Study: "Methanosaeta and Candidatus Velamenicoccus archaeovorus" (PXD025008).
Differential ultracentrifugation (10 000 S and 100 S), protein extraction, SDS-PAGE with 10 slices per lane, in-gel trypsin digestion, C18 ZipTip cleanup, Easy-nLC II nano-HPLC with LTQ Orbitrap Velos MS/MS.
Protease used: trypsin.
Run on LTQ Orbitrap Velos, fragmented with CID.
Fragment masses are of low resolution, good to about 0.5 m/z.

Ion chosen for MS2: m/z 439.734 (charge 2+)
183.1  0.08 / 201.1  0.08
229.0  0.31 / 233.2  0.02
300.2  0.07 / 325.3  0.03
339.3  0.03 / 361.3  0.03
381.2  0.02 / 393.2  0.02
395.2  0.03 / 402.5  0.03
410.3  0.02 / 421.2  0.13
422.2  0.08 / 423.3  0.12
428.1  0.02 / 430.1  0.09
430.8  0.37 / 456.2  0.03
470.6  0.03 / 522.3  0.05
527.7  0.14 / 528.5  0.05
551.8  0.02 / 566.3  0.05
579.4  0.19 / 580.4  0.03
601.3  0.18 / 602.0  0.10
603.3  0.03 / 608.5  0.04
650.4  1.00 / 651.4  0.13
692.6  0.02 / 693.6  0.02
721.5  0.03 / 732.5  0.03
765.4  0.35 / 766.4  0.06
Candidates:
1. IDAGVFEK - 0.99
Modified residues: none
Molecular formula: C40H63N9O13
Theoretical neutral mass: 877.4545 Da
Bond coverage: 7 of 7
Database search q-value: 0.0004
Matched peaks: a2 at 201.1 | b2 at 229.0 | b3 at 300.2 | b4-H2O at 339.3 | y3 at 423.3 | parent-H2O++ at 430.8 | b5 at 456.2 | y4 at 522.3 | y5 at 579.4 | y5 M+1 at 580.4 | b6 at 603.3 | y6 at 650.4 | y6 M+1 at 651.4 | b7 at 732.5 | y7 at 765.4 | y7 M+1 at 766.4